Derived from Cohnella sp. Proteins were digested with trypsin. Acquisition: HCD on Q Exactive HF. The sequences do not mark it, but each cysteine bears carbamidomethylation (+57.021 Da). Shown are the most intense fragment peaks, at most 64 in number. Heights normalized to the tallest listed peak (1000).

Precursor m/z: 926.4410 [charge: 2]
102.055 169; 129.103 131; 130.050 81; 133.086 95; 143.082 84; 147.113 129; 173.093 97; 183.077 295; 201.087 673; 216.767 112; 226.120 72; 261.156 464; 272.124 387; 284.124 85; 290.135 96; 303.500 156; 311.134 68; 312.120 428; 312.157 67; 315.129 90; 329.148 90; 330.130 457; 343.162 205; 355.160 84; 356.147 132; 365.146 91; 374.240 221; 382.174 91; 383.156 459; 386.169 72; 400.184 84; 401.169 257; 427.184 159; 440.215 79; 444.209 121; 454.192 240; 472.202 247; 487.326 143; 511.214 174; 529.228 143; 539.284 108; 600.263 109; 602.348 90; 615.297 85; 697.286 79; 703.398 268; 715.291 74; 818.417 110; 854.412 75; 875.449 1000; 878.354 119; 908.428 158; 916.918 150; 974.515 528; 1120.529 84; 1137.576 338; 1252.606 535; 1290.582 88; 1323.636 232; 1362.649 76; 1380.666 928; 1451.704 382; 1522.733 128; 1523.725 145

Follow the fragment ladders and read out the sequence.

The precursor's neutral mass is 1850.867 Da, given m/z 926.4410 and charge 2+.

The y series goes from the C-terminus, and its starting value is water plus a proton (19.018):
y1 147.113: +128.095 = K
y2 261.156: +114.043 = N
y3 374.240: +113.084 = L/I
y4 487.326: +113.086 = L/I
y5 602.348: +115.022 = D
y6 703.398: +101.050 = T
y7 818.417: +115.019 = D
y8 875.449: +57.032 = G
y9 974.515: +99.066 = V
y10 1137.576: +163.061 = Y
y11 1252.606: +115.030 = D
y12 1323.636: +71.030 = A
y13 1380.666: +57.030 = G
y14 1451.704: +71.038 = A
y15 1522.733: +71.029 = A
Whole peptide (MH+) minus the last y ion: 329.14 = a gap, left open

Beginning at a proton (1.007), read the b ions from the N-terminus:
b2 201.087: +200.080 = a gap that fits A + E (order open)
b3 330.130: +129.043 = E
b4 401.169: +71.039 = A
b5 472.202: +71.033 = A
b6 529.228: +57.026 = G
b7 600.263: +71.035 = A
b8 715.291: +115.028 = D
b9 878.354: +163.063 = Y

Putting the steps together: [200.080]EAAGADYVGDTDLLNK. This is not a full sequence. L is written for L/I.

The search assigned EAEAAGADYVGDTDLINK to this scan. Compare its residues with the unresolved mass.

200.080 Da is EA, whose residues add up to 200.080.
Peptide mass: 1850.853 Da (calculated).

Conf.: 99%
Interpreted peaks: a1 (102.055) | y1-H2O (129.103) | internal AA (143.082) | y1 (147.113) | a2 (173.093) | b2-H2O (183.077) | b2 (201.087) | y2 (261.156) | internal AEA (272.124) | b3-H2O (312.120) | internal AGAD (315.129) | internal EAAG (329.148) | b3 (330.130) | internal AEAA (343.162) | y3 (374.240) | b4-H2O (383.156) | b4 (401.169) | a5 (444.209) | b5-H2O (454.192) | b5 (472.202) | y4 (487.326) | b6-H2O (511.214) | b6 (529.228) | b7 (600.263) | y5 (602.348) | b8-H2O (697.286) | y6 (703.398) | b8 (715.291) | y7 (818.417) | y8 (875.449) | b9 (878.354) | y9 (974.515) | y10 (1137.576) | y11 (1252.606) | y12 (1323.636) | y13-H2O (1362.649) | y13 (1380.666) | y14 (1451.704) | y15 (1522.733) | y15 isotope (1523.725)